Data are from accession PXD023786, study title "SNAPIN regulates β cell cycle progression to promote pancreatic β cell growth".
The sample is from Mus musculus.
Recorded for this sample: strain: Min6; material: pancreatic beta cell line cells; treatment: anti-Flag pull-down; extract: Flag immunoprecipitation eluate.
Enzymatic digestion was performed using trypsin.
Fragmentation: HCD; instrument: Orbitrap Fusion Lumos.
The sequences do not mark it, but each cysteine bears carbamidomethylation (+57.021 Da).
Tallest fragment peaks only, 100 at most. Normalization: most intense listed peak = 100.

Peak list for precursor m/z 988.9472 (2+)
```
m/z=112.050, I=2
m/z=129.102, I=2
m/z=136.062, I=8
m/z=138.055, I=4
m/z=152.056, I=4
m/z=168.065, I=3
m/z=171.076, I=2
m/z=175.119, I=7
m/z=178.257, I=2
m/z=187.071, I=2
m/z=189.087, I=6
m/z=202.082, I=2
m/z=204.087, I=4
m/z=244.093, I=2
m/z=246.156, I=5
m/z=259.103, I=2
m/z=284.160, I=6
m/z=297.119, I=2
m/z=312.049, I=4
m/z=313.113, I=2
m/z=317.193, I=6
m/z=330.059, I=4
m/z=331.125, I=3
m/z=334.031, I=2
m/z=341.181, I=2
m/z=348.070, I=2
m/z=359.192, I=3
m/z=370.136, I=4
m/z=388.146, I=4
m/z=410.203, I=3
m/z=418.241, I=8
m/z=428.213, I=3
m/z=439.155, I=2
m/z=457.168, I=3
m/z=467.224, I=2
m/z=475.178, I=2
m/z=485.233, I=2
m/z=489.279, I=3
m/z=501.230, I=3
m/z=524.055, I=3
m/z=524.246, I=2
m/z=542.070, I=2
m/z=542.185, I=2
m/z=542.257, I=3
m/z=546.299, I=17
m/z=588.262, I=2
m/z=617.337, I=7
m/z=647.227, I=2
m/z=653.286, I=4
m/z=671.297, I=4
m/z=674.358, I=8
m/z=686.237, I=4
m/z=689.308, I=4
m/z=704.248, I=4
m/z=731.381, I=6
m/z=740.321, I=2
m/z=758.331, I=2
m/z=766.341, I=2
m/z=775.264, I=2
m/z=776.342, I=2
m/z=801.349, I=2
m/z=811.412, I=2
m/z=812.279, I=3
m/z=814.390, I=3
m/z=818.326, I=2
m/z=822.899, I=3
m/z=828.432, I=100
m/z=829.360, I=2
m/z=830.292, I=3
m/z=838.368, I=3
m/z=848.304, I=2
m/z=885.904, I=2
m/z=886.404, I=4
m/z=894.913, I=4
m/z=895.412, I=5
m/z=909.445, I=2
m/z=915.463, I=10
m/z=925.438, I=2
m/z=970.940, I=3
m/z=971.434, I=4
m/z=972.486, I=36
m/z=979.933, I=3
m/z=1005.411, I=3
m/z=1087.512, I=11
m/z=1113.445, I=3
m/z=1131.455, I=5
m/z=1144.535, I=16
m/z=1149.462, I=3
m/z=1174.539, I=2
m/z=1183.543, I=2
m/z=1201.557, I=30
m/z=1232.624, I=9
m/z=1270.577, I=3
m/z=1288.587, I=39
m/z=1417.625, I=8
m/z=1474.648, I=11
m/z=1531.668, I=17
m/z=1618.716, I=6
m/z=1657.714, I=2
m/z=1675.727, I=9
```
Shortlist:
1) STLGSGGESGGDGSPGGAGATAAR - 0.99
PTMs: none; Molecular formula: C76H125N27O35; Monoisotopic mass: 1975.8831 Da; Error: -1.7 ppm; Bonds covered: 22 of 23; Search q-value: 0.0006; Source protein: Membrane-associated progesterone receptor component 2 (Pgrmc2, Q80UU9); Position in protein: 11-34; Peptide ends: one end was not made by the enzyme
Peak identities: 171.076 = b2-H2O, 175.119 = y1, 187.071 = internal GE, 189.087 = b2, 202.082 = internal GSG, 244.093 = internal GGE, 246.156 = y2, 259.103 = internal GSGG, 284.160 = b3-H2O, 317.193 = y3, 331.125 = internal SGGE, 341.181 = b4-H2O, 359.192 = b4, 418.241 = y4, 428.213 = b5-H2O, 485.233 = b6-H2O, 489.279 = y5, 542.257 = b7-H2O, 546.299 = y6, 617.337 = y7, 671.297 = b8-H2O, 674.358 = y8, 689.308 = b8, 731.381 = y9, 758.331 = b9-H2O, 766.341 = y19++, 776.342 = b9, 801.349 = y20-NH3++, 811.412 = y10-NH3, 828.432 = y10, 829.360 = y21-H2O++, 838.368 = y21++, 885.904 = y22-H2O++, 886.404 = y22-NH3++, 894.913 = y22++, 895.412 = y22++ 13C, 915.463 = y11, 972.486 = y12, 1005.411 = b12, 1087.512 = y13, 1131.455 = b14-H2O, 1144.535 = y14, 1149.462 = b14, 1183.543 = y15-H2O, 1201.557 = y15, 1270.577 = y16-H2O, 1288.587 = y16, 1417.625 = y17, 1474.648 = y18, 1531.668 = y19, 1618.716 = y20, 1657.714 = y21-H2O, 1675.727 = y21